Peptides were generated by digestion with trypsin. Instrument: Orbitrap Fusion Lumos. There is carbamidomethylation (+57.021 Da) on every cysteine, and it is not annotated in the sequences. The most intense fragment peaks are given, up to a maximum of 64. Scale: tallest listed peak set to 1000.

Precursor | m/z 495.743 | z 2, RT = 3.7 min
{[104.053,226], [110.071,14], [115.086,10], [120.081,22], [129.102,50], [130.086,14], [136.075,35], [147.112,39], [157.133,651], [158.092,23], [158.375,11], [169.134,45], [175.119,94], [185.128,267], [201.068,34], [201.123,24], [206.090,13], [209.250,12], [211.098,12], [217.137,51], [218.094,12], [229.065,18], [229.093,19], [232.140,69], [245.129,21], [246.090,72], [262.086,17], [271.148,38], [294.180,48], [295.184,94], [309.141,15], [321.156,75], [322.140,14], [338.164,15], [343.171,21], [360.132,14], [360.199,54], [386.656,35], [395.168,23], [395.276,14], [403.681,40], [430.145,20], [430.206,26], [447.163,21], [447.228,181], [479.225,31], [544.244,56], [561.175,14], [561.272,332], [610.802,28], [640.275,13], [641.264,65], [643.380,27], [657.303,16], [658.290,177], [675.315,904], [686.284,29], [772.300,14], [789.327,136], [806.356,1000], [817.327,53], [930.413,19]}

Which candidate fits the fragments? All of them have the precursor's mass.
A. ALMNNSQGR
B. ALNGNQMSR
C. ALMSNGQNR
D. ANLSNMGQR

A. The b and y ions that match come to 10 for A, 4 for B, 6 for C and 2 for D.

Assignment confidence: secure, 99%
Peaks accounted for: [(806.356, "y7"), (675.315, "y6"), (157.133, "a2"), (561.272, "y5"), (185.128, "b2"), (104.053, "imm M"), (447.228, "y4"), (658.290, "y6-NH3"), (789.327, "y7-NH3"), (175.119, "y1"), (246.090, "internal MN"), (232.140, "y2"), (544.244, "y5-NH3"), (360.199, "y3"), (217.137, "internal LM-CO"), (403.681, "y7 2+"), (158.092, "y1-NH3"), (395.168, "y7-NH3 2+"), (343.171, "y3-NH3"), (447.163, "internal MNNS"), (245.129, "internal LM"), (229.093, "internal NN"), (657.303, "y6-H2O"), (338.164, "y6 2+"), (360.132, "internal MNN"), (218.094, "internal MN-CO")]